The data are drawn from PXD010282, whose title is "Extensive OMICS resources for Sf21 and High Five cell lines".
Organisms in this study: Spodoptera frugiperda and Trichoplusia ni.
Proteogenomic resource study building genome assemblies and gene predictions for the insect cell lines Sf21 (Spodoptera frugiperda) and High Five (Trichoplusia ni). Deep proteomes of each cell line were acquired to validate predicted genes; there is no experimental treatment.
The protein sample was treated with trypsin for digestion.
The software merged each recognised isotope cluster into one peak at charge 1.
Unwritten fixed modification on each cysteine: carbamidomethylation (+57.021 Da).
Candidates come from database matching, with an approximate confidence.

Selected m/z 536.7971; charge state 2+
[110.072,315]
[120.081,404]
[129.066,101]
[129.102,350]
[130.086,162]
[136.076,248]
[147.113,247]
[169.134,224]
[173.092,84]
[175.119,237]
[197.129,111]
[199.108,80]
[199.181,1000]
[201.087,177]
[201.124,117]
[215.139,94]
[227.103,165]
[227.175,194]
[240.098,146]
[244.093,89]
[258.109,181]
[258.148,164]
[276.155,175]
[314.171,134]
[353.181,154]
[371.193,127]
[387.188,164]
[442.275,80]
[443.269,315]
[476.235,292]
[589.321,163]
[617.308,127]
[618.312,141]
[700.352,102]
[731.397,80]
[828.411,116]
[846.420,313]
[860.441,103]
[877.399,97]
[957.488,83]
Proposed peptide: LIEQIAEEK
How sure: 0.99
Modified residues: none
Formula: C47H81N11O17
Precursor error: -1.4 ppm
Cleavages seen: 5 of 8
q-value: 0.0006
Observed mass: 1071.580 Da
Peak identities: 199.181 -> a2, 129.102 -> y1-H2O, 846.420 -> y7, 476.235 -> y4, 147.113 -> y1, 227.175 -> b2, 258.109 -> internal-EQ, 201.087 -> internal-AE, 276.155 -> y2, 258.148 -> y2-H2O, 387.188 -> y3-H2O, 589.321 -> y5, 130.086 -> y1-NH3, 353.181 -> internal-IEQ-H2O, 240.098 -> internal-EQ-H2O, 314.171 -> internal-IAE, 371.193 -> internal-IEQ, 828.411 -> y7-H2O, 700.352 -> y6-NH3, 173.092 -> internal-AE-CO